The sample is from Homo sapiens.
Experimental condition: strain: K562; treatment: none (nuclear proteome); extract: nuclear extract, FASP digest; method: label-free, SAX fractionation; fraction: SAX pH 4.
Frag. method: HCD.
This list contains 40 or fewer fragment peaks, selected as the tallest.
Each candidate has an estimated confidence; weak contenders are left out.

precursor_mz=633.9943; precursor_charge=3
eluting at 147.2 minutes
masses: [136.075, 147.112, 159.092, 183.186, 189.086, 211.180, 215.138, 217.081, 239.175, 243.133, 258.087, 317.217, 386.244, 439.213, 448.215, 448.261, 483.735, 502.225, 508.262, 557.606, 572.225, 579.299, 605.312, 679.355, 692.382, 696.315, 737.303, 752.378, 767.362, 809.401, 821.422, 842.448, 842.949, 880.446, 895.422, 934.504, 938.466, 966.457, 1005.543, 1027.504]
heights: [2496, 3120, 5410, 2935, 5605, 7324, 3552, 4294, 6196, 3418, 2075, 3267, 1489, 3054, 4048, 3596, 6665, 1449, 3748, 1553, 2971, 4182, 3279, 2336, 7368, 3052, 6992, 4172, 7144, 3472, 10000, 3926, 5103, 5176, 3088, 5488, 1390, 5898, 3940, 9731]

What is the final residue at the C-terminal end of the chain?
Lysine, written K.

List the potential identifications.
SEERPPAQALEIMMGLK
Certainty: high, 99%

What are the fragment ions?
ion	m/z
y1	147.112
a2	189.086
int LE-28	215.138
b2	217.081
int LE	243.133
y3	317.217
b8-18(2+)	439.213
b8(2+)	448.215
y4	448.261
b9(2+)	483.735
b4	502.225
y5	579.299
y6	692.382
b7	767.362
y7	821.422
y15(2+)	842.448
y15(2+) 13C	842.949
b8	895.422
y8	934.504
a9	938.466
b9	966.457
y9	1005.543